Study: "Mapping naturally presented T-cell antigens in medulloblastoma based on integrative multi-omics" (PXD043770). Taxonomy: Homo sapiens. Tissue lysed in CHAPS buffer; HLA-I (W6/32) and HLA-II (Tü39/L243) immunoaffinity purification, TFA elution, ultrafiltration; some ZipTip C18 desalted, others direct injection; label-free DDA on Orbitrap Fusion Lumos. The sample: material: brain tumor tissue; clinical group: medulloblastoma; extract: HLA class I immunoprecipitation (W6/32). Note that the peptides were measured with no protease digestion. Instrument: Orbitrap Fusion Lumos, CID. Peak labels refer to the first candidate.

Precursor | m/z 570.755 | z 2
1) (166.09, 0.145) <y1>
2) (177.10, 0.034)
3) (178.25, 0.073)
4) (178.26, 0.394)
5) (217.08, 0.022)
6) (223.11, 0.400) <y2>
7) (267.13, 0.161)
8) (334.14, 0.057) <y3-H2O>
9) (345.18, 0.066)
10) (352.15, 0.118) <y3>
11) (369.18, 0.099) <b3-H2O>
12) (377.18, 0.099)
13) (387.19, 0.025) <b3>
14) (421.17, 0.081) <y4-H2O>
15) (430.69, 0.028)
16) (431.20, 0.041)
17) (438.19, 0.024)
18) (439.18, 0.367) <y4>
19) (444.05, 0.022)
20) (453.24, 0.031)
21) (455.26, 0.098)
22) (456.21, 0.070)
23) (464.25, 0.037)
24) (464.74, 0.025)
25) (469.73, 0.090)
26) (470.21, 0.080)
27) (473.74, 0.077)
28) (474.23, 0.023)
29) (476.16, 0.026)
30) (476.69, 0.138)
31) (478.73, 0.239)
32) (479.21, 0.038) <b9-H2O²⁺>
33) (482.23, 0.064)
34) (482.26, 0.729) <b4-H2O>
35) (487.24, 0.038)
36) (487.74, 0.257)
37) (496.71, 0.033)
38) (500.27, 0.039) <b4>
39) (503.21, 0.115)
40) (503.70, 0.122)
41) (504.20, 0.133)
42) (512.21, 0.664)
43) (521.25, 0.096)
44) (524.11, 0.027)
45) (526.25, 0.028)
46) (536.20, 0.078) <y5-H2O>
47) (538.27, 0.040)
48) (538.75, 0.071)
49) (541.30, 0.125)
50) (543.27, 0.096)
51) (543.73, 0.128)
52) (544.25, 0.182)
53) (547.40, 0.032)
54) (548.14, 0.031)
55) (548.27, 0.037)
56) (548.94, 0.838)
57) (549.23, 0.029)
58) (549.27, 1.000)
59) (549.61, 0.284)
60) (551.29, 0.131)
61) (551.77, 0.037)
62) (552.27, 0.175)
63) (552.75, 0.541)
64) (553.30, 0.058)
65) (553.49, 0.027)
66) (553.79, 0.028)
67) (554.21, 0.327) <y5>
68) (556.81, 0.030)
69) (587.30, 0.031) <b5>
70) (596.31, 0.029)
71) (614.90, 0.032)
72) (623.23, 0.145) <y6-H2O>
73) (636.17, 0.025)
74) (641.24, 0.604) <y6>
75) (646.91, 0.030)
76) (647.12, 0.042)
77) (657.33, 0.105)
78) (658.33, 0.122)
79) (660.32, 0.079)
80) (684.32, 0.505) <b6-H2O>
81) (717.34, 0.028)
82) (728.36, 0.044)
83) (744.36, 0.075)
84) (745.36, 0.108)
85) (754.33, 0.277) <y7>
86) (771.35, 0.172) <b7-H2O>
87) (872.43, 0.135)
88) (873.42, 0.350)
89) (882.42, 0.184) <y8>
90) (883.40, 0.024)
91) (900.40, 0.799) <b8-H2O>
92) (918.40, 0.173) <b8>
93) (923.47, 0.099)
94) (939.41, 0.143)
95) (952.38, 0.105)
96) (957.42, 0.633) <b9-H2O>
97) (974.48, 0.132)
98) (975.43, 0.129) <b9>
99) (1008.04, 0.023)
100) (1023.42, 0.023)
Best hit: EEKISDSEGF (99%)
PTMs: none; Monoisotopic mass: 1139.4982 Da; Explained intensity: 40%; Backbone bonds with an ion: 8 of 9; Protein's organism: Homo sapiens; Measured neutral mass: 1139.495 Da; Residues the ladder does not order: none
Likely co-fragmented peptide: SEGNRISGATF (2+, m/z 569.78): 217.08 is b2, 267.13 is y2, 482.23 is y5, 544.25 is b5, 657.33 is b6, 744.36 is b7, 872.43 is b9